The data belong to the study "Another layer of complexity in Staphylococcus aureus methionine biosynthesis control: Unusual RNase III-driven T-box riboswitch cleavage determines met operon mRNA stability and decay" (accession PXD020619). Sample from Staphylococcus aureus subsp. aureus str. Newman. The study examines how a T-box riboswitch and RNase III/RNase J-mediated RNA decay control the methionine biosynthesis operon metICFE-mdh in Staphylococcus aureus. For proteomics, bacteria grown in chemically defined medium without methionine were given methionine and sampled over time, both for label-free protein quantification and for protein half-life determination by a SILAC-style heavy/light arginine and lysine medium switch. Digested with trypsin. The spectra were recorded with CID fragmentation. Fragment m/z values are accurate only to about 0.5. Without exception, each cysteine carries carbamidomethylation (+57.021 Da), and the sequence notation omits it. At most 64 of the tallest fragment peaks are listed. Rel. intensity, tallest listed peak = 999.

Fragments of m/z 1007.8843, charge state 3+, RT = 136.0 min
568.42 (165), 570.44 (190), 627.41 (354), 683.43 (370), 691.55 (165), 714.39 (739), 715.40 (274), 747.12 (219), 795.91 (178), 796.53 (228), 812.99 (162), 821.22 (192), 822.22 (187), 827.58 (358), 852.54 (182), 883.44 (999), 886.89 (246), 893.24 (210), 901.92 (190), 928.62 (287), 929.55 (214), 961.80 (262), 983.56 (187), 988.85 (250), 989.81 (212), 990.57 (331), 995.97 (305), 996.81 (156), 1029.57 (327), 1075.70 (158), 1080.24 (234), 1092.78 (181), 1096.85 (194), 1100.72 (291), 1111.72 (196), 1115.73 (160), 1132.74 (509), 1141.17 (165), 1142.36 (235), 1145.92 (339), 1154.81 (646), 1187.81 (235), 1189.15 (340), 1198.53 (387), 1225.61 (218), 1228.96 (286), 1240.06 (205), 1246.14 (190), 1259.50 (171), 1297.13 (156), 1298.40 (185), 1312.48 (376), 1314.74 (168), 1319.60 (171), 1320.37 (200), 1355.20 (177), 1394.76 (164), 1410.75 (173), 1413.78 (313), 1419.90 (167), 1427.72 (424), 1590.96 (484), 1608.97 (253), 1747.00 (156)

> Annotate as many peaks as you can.
570.44 (y5), 627.41 (y6), 714.39 (y7), 827.58 (y8), 928.62 (y9), 1029.57 (y10), 1100.72 (y11), 1413.78 (y14), 691.55 (b6), 1075.70 (b10), 1132.74 (b11), 1394.76 (b13), 1608.97 (b15), 961.80 (b18++), 1154.81 (b22++), 1198.53 (b23++), 1355.20 (b27++), 1115.73 (b11-NH3), 1145.92 (b22-H2O++), 715.40 (y7 13C), 929.55 (y9 13C)

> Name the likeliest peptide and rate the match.
K(+8)LQTLVDVGLGYVTLGQQATTLSGGEAQR(+10)
Conf.: firm, 99%